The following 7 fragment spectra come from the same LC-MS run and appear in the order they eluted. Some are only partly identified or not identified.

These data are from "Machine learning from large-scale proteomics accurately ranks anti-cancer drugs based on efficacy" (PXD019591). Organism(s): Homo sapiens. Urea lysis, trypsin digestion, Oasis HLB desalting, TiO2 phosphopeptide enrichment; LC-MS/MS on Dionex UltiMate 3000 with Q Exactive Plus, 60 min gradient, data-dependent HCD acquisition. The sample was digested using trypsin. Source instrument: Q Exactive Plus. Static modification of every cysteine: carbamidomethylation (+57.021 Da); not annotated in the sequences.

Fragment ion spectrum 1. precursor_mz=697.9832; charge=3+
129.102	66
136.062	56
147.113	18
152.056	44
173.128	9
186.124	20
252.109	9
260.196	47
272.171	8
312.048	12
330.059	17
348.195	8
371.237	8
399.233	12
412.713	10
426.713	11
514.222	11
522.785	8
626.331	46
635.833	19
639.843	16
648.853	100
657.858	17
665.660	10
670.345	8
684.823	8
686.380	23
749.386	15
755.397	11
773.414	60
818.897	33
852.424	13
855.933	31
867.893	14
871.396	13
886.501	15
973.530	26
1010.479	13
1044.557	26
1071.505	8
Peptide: GKGGVTGS(ph)PEASISGS(ph)KGDLK (favoured, 80%); or GKGGVT(ph)GSPEASISGS(ph)KGDLK (outside chance, 15%)
The fragments leave the site open.
Protein: Neuroblast differentiation-associated protein AHNAK (AHNAK, Q09666); Organism: Homo sapiens
Peak labels (first sequence): 129.10 [y1-H2O], 773.41 [y8-H3PO4], 260.20 [y2], 626.33 [b8-H3PO4], 1044.56 [y11-H3PO4], 973.53 [y10-H3PO4], 686.38 [y7-H3PO4], 186.12 [b2], 635.83 [y13-H3PO4++], 147.11 [y1], 886.50 [y9-H3PO4], 867.89 [b19-H3PO4++], 871.40 [y8], 852.42 [b10-H3PO4], 1010.48 [b12-H3PO4], 399.23 [b5], 426.71 [b10-H3PO4++], 1071.51 [y10], 684.82 [y13++], 371.24 [a5], 522.79 [y11-H3PO4++]

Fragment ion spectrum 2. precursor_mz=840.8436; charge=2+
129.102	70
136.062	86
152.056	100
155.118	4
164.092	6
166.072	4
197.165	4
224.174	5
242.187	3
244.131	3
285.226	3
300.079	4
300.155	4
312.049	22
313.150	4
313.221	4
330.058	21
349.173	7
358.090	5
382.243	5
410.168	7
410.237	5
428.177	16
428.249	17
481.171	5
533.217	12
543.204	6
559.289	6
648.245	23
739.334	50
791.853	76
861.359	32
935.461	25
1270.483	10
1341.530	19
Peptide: KLADMYGGVDS(ph)DKDS (secure, 99%)
Modified residues: phosphorylation on S11; Molecular formula: C66H106N17O30PS; Monoisotopic mass: 1679.6750 Da; Precursor mass error: -1.4 ppm; Protein: Cadherin-6 (CDH6, P55285); Organism: Homo sapiens
Peak labels: 791.85 [prec-H3PO4++], 739.33 [b14-H3PO4++], 861.36 [y9-H3PO4], 935.46 [b9], 648.25 [y6-H3PO4], 1341.53 [y13-H3PO4], 428.25 [b4], 533.22 [y5-H3PO4], 1270.48 [y12-H3PO4], 349.17 [y3], 559.29 [b5], 410.24 [b4-H2O], 224.17 [b2-H2O], 481.17 [internal-ADMY], 300.16 [internal-LAD], 313.22 [b3], 285.23 [a3], 242.19 [b2]

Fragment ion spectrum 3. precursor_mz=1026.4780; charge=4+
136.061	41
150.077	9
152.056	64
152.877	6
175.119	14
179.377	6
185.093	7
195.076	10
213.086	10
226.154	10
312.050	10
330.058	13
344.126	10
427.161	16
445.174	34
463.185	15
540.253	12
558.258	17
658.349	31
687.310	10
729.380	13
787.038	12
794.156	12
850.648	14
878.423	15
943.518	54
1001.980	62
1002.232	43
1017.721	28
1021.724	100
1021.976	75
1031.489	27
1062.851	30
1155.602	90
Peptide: ETMTIENPKLEDTAGDTGHSSLEAPRS(ph)PDTLAPVASER (outside chance, 30%); or ETMTIENPKLEDTAGDTGHS(ph)SLEAPRSPDTLAPVASER (outside chance, 10%); or ETMTIENPKLEDTAGDTGHSS(ph)LEAPRSPDTLAPVASER (outside chance, 10%); or ETMTIENPKLEDT(ph)AGDTGHSSLEAPRSPDTLAPVASER (outside chance, 5%)
The fragments leave the site open.
Peak labels (first sequence): 1155.60 [y11], 1021.98 [prec-H2O++++], 1001.98 [prec-H3PO4++++], 943.52 [y9], 1002.23 [prec-H3PO4++++ iso1], 445.17 [b4-H2O], 658.35 [y6], 558.26 [b5-H2O], 463.19 [b4], 175.12 [y1], 729.38 [y7], 687.31 [b6-H2O], 213.09 [b2-H2O], 344.13 [b3-H2O], 226.15 [internal-PK]

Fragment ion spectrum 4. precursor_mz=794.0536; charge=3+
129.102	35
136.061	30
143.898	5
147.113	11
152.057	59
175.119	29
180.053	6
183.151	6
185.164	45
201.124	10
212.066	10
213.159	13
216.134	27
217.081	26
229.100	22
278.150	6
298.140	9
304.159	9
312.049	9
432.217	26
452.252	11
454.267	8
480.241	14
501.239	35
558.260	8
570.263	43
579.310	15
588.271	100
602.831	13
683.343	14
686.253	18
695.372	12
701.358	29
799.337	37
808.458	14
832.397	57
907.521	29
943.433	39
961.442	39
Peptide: VLSKPPEGVVSEVEMLSS(ph)QER (probable, 95%)
Modified residues: phosphorylation on S18; Molecular formula: C98H167N26O38PS; Monoisotopic mass: 2379.1393 Da; Precursor mass error: -0.1 ppm; Protein: A-kinase anchor protein 12 (AKAP12, Q02952); Organism: Homo sapiens
Peak labels: 588.27 [y5-H3PO4], 832.40 [y7-H3PO4], 185.16 [a2], 961.44 [y8-H3PO4], 799.34 [y6], 501.24 [y4-H3PO4], 907.52 [b9], 175.12 [y1], 701.36 [y6-H3PO4], 216.13 [internal-SK], 217.08 [internal-SE], 432.22 [y3], 686.25 [y5], 579.31 [internal-PPEGVV], 808.46 [b8], 480.24 [internal-PPEGV], 602.83 [b12-H2O++], 213.16 [b2], 452.25 [internal-KPPE], 201.12 [internal-LS], 304.16 [y2], 454.27 [b9++]

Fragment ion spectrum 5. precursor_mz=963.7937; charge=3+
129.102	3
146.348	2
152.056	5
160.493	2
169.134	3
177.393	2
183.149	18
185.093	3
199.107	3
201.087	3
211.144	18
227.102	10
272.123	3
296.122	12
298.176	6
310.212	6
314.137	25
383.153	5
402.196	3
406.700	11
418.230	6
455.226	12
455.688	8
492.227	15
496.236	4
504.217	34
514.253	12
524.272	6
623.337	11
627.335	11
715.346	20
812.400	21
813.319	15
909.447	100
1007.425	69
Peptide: EAEALLQSM(ox)GLTPESPIVPPPMS(ph)PSSK (probable, 90%)
Modified residues: oxidation on M9 and phosphorylation on S23; Molecular formula: C122H202N29O45PS2; Monoisotopic mass: 2888.3589 Da; Precursor mass error: +0.1 ppm; Protein: Isoform 2B of Cytoplasmic dynein 1 intermediate chain 2 (DYNC1I2, Q13409-2); Organism: Homo sapiens
Peak labels: 909.45 [y9-H3PO4], 1007.43 [y9], 504.22 [y9++], 314.14 [internal-PES], 812.40 [y8-H3PO4], 715.35 [y7-H3PO4], 211.14 [internal-PI], 183.15 [internal-PI-CO], 813.32 [y7], 514.25 [b5], 296.12 [internal-PES-H2O], 455.23 [y9-H3PO4++], 406.70 [y8-H3PO4++], 623.34 [internal-PESPIV], 627.34 [b6], 227.10 [internal-PE], 455.69 [y8++], 524.27 [internal-PESPI], 298.18 [internal-SPI], 418.23 [y4], 310.21 [internal-PIV], 383.15 [b4-H2O], 496.24 [b5-H2O], 199.11 [internal-TP], 185.09 [internal-SP], 201.09 [b2], 129.10 [y1-H2O], 272.12 [internal-AEA]

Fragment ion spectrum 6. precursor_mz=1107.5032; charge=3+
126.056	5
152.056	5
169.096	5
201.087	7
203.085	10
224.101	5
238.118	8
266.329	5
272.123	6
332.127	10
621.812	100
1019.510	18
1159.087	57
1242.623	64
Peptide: MAEAPAS(ph)PAPLS(ph)PLEVELDPEFEPQSRPR (uncertain, 60%)
Peak labels: 621.81 [y10++], 1242.62 [y10], 1159.09 [y20-H3PO4++], 1019.51 [y17++], 203.09 [b2], 332.13 [b3], 201.09 [internal-AE], 272.12 [internal-AEA], 169.10 [internal-AP]

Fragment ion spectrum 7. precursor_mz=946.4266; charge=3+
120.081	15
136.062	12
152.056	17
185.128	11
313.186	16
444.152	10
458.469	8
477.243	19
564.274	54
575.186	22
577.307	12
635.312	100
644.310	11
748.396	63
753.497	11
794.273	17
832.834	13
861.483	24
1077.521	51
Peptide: IAQPSM(ox)TAS(ph)PQTEEFFDLIASSQSR (favoured, 70%); or IAQPSM(ox)TASPQT(ph)EEFFDLIASSQSR (outside chance, 10%); or IAQPSM(ox)T(ph)ASPQTEEFFDLIASSQSR (outside chance, 5%)
The fragments leave the site open.
Protein: G-protein-signaling modulator 1 (GPSM1, Q86YR5); Organism: Homo sapiens
Peak labels (first sequence): 635.31 [y6], 748.40 [y7], 564.27 [y5], 861.48 [y8], 477.24 [y4], 313.19 [b3], 120.08 [imm. F], 644.31 [b6], 185.13 [b2]